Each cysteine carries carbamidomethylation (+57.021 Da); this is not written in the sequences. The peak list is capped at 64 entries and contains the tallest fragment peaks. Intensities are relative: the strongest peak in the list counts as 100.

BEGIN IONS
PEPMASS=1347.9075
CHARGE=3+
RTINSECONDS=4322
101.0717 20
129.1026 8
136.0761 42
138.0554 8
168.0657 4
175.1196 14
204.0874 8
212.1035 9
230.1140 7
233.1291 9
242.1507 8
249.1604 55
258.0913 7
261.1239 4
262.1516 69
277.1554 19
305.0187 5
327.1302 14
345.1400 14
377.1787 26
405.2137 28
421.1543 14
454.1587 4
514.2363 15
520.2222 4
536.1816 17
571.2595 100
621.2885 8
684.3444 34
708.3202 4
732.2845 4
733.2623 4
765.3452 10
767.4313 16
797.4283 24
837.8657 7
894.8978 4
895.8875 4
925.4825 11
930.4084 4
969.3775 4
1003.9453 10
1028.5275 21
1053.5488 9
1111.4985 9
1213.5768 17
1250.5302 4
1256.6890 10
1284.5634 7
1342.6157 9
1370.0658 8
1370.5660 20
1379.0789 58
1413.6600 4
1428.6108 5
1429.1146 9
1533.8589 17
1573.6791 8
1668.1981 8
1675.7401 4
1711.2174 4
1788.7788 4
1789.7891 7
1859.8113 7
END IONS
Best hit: YIQTDSGPYCVPCYDNTFANTCAECQQLIGHDSR picked at isotope +1
P(correct): 90%
Chemical formula: C169H250N48O60S4 | Explained intensity: 86% | Bonds covered: 26 of 33 | Protein: Four and a half LIM domains protein 3 (FHL3, Q13643) | Residues: 19-52 | Residues whose order the peaks leave open: Y1-I2, T4-D5, P8-C10, P12-C13, Y14-D15, N16-T17
Annotation: 101.0717 is imm(Q), 136.0761 is imm(Y), 175.1196 is y1, 212.1035 is internal QT-H2O, 230.1140 is internal QT, 233.1291 is internal PY-CO, 242.1507 is internal IQ, 249.1604 is a2, 258.0913 is internal PC, 261.1239 is internal PY, 262.1516 is y2, 277.1554 is b2, 327.1302 is internal QTD-H2O, 345.1400 is internal QTD, 377.1787 is y3, 405.2137 is b3, 421.1543 is internal PYC, 514.2363 is y4, 520.2222 is internal PYCV, 536.1816 is internal PCYD, 571.2595 is y5, 621.2885 is b5, 684.3444 is y6, 708.3202 is b6, 765.3452 is b7, 797.4283 is y7, 837.8657 is y14^2, 894.8978 is y15^2, 925.4825 is y8, 930.4084 is y16^2, 1003.9453 is y17^2, 1053.5488 is y9, 1111.4985 is y19^2, 1213.5768 is y10, 1250.5302 is y21^2, 1284.5634 is b11, 1342.6157 is y11, 1370.0658 is y23-H2O^2, 1370.5660 is y23-NH3^2, 1379.0789 is y23^2, 1413.6600 is y12, 1428.6108 is y24^2, 1429.1146 is y24^2+i, 1573.6791 is y13, 1788.7788 is y15, 1789.7891 is y15+i, 1859.8113 is y16

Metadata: Organism: Homo sapiens. The sample: material: kidney tissue; method: LC-MS/MS, Q Exactive HF. enzyme=trypsin. Ion dissociation was performed by HCD.